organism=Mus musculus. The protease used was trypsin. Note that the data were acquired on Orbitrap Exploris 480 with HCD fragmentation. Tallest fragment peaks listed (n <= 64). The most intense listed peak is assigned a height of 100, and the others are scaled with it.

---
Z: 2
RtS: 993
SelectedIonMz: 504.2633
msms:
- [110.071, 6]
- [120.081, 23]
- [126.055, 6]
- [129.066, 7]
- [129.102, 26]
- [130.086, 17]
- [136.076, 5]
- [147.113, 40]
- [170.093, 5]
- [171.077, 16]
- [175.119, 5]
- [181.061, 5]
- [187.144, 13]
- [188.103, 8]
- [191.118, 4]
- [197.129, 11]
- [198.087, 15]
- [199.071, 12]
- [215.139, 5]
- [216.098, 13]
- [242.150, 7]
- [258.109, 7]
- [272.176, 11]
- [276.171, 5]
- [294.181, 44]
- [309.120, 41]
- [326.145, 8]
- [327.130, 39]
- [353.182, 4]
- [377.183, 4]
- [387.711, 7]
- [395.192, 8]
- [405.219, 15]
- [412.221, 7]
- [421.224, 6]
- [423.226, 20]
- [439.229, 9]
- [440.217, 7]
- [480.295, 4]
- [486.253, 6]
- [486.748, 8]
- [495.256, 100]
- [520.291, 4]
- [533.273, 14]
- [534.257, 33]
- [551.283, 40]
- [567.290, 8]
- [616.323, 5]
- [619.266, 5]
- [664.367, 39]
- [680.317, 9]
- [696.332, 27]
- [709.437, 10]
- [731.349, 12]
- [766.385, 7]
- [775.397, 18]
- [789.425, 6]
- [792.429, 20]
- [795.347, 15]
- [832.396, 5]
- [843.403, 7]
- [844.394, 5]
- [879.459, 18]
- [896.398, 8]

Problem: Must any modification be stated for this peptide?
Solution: Nope.

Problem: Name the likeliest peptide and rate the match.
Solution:
- QSQIQEFK (0.99)

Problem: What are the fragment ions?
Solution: 120.081 is immonium F; 129.102 is y1-H2O; 130.086 is y1-NH3; 147.113 is y1; 188.103 is a2; 198.087 is b2-H2O; 199.071 is b2-NH3; 216.098 is b2; 242.150 is int QI; 258.109 is int QE; 276.171 is y2-H2O; 294.181 is y2; 326.145 is b3-H2O; 327.130 is b3-NH3; 387.711 is y6-H2O++; 423.226 is y3; 439.229 is b4-H2O; 440.217 is b4-NH3; 495.256 is parent-H2O++; 533.273 is y4-H2O; 534.257 is y4-NH3; 551.283 is y4; 567.290 is b5-H2O; 664.367 is y5; 696.332 is b6-H2O; 775.397 is y6-NH3; 792.429 is y6; 843.403 is b7-H2O; 879.459 is y7